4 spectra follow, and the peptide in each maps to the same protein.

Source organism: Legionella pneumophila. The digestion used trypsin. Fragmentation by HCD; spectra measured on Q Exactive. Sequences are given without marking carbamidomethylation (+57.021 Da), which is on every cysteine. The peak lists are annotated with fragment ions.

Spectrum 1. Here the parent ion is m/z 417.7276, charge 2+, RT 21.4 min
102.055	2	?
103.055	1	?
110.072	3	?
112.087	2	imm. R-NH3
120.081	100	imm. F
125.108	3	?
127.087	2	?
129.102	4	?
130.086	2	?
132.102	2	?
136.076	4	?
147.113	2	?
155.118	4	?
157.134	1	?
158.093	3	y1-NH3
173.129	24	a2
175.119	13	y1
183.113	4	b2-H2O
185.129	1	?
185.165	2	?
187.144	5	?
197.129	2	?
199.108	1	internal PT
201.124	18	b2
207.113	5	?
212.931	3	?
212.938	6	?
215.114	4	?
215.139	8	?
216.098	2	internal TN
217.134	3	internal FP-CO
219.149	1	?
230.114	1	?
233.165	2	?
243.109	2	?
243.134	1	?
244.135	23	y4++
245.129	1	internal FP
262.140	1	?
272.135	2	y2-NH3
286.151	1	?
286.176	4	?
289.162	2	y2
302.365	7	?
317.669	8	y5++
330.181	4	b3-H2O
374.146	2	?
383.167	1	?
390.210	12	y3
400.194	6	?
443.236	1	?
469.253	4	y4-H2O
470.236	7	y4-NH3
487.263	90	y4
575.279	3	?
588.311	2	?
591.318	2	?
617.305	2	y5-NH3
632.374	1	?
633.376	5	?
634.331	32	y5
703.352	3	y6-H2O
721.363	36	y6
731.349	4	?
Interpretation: LSFPTNR
Conf.: 0.99

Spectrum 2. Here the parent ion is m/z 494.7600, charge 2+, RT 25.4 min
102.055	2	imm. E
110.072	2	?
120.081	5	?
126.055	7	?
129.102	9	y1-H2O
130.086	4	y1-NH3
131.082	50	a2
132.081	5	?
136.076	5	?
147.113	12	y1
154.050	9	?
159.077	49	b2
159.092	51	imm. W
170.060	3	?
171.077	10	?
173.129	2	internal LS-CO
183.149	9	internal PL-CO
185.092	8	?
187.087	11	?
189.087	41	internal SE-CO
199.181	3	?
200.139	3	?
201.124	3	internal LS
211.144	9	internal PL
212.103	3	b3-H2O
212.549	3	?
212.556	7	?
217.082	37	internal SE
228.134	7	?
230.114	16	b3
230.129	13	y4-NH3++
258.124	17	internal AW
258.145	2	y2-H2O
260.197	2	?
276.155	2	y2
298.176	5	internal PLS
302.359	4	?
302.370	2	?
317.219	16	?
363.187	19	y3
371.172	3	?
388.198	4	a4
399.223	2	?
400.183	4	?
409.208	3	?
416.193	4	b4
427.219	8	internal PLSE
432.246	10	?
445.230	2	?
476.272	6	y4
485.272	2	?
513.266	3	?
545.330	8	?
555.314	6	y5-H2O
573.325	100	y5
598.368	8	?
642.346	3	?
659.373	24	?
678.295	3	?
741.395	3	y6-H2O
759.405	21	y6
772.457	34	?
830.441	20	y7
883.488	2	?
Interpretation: SAAWPLSEK
Conf.: 0.99

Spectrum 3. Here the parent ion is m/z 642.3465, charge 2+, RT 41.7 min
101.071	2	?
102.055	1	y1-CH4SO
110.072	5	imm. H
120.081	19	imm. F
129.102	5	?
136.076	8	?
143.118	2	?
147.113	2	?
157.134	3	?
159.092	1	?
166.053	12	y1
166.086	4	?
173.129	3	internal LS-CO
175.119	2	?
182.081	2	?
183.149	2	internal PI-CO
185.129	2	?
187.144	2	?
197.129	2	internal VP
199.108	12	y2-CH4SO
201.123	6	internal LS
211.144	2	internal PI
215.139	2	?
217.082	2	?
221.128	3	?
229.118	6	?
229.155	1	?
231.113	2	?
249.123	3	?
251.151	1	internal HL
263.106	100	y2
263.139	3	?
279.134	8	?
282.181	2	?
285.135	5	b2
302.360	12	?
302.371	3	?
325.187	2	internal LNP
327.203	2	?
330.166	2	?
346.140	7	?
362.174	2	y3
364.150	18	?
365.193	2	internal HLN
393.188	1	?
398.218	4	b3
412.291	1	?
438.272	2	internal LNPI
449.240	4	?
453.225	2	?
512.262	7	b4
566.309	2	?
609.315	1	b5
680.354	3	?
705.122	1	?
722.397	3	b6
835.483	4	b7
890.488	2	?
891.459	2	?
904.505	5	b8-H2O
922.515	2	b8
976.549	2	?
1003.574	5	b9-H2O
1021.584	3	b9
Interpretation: FHLNPILSVPM(ox)
Conf.: 0.99

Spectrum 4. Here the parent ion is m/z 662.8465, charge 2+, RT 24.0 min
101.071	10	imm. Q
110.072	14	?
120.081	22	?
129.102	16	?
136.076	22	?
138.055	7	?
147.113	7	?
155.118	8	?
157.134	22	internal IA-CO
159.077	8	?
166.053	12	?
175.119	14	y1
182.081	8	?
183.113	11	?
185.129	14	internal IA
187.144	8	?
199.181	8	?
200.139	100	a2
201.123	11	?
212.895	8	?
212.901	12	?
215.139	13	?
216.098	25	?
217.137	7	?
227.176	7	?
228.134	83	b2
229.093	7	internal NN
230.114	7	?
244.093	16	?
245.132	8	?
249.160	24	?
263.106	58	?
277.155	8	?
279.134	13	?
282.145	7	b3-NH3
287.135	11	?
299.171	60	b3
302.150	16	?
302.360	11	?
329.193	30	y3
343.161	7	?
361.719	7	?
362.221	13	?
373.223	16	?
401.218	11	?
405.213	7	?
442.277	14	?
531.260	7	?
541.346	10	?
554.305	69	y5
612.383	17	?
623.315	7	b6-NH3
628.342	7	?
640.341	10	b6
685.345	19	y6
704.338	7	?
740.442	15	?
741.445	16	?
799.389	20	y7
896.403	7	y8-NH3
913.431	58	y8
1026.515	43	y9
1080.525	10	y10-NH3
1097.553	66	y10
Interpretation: NIALNNMPQGPR
Conf.: 0.99

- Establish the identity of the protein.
  LPS-assembly protein LptD (lptD, Q5ZYR4).

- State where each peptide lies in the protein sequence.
  LSFPTNR (247-253), NIALNNMPQGPR (469-480), FHLNPILSVPM (481-491), SAAWPLSEK (741-749).

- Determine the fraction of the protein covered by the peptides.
  They cover 5% of the protein, 39 of its 839 residues.